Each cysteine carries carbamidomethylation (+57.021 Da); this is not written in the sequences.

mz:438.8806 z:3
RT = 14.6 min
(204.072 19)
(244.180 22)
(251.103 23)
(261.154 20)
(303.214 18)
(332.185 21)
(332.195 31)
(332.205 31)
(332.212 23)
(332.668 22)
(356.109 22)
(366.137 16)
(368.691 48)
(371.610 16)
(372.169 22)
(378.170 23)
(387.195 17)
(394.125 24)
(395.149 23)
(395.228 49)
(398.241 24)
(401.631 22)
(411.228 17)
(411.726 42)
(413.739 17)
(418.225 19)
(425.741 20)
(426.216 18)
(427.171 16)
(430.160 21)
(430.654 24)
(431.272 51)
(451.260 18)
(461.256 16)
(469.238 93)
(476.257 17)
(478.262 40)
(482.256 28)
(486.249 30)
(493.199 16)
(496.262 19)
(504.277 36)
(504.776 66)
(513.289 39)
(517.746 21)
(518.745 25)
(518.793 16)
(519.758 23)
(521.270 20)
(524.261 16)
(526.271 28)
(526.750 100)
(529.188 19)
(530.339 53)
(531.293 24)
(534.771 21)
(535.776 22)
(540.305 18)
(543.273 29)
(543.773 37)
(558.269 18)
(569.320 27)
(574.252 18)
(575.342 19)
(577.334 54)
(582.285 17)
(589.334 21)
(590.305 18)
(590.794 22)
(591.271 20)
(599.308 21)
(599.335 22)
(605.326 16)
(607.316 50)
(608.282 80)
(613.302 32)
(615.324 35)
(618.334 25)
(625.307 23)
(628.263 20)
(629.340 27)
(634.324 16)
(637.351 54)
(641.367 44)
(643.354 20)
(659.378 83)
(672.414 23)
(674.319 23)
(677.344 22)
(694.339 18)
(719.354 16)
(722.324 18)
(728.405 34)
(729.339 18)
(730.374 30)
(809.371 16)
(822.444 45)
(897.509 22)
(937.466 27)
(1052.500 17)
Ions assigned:
303.214  y2+ +RK
431.272  y3+ +Q
530.339  y4+ +V
659.378  y5+ +E
822.444  y6+ +Y
411.726  y6++
937.466  y7+ +D
469.238  y7++
1052.500  y8+ +D
526.750  y8++
608.282  y9++ +Y
378.170  b3+ +VYD
493.199  b4+ +D
641.367  y5-H2O+
517.746  y8-H2O++
394.125  internal YDD
Top hit: VYDDYEVQRK
Est. probability: 0.99
Modified residues: none | Bonds covered: 8 of 9 | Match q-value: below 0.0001 | Neutral mass: 1313.620 Da

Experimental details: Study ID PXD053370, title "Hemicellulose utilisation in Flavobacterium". Species of origin: Flavobacterium sp. F52. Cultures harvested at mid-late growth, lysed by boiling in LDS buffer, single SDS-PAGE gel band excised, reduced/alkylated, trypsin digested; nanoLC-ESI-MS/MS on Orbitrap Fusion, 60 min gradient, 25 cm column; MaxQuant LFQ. Experimental condition: strain: DSM2064 (UW101); material: whole cells; medium: minimal A medium with xyloglucan. Protein cleavage by trypsin. Which instrument? Orbitrap Fusion.